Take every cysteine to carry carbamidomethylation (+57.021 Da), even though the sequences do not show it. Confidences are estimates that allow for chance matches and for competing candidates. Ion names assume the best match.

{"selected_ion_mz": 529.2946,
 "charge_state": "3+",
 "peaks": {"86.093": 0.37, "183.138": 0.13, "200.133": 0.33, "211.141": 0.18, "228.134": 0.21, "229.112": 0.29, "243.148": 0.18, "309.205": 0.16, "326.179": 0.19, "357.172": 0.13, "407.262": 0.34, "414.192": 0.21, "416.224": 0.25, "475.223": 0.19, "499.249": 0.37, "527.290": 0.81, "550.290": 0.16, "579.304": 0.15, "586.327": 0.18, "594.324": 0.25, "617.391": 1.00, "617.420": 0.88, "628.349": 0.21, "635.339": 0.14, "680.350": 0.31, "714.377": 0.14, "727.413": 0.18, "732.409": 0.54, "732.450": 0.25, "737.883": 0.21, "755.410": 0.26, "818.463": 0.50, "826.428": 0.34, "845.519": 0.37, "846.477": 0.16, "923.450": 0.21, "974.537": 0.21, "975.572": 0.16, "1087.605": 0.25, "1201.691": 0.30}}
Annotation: y5 = 617.391, Imm-L/I = 86.093, b5 = 499.249, y7 = 845.519, y3 = 407.262, y10 = 1201.691, b6-H2O = 594.324, y8 = 974.537, y5++ = 309.205
Proposed sequence: [+42.0106]-AATVNLELDPIFLK - 90%
Molecular formula: C74H120N16O22
Theoretical neutral mass: 1584.8763 Da
Cleavages seen: 6 of 13
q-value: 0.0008
Species: Homo sapiens

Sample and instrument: Organism: Homo sapiens. The sample: material: induced pluripotent stem cells; strain: 32R1-P32. Peptides were produced with trypsin as the protease. Analysis was carried out on TripleTOF 5600.